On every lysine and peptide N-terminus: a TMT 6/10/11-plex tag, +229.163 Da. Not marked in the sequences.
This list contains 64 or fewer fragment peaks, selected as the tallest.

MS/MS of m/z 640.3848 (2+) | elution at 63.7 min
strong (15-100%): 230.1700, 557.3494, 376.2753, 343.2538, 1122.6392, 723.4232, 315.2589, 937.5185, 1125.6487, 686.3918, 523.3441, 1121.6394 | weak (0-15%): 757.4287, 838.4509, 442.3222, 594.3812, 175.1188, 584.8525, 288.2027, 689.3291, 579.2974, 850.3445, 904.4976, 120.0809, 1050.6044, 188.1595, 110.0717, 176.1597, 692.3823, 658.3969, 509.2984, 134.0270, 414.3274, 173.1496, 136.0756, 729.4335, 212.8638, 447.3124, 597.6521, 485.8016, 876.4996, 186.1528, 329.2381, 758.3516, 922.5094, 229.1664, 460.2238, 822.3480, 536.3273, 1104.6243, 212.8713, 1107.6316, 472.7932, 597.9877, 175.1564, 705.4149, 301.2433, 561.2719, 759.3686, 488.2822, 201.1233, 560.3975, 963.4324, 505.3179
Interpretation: LVDEAFK (confident)
Molecular formula: C54[13C]8H100N10[15N]2O16
Intensity explained: 61%
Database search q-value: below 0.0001
Organism: Equus caballus
Observed mass: 1278.755 Da
Order not shown by the fragments: none
Ion assignments: 120.0809 (imm F), 230.1700 (cleaved tag), 315.2589 (a1), 343.2538 (b1), 376.2753 (y1), 414.3274 (a2), 442.3222 (b2), 523.3441 (y2), 557.3494 (b3), 594.3812 (y3), 658.3969 (a4), 686.3918 (b4), 705.4149 (y4-H2O), 723.4232 (y4), 729.4335 (a5), 757.4287 (b5), 838.4509 (y5), 876.4996 (a6), 904.4976 (b6), 937.5185 (y6)

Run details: The sample material stems from Equus caballus. Proteins were proteolysed with trypsin. MS used: Q Exactive HF.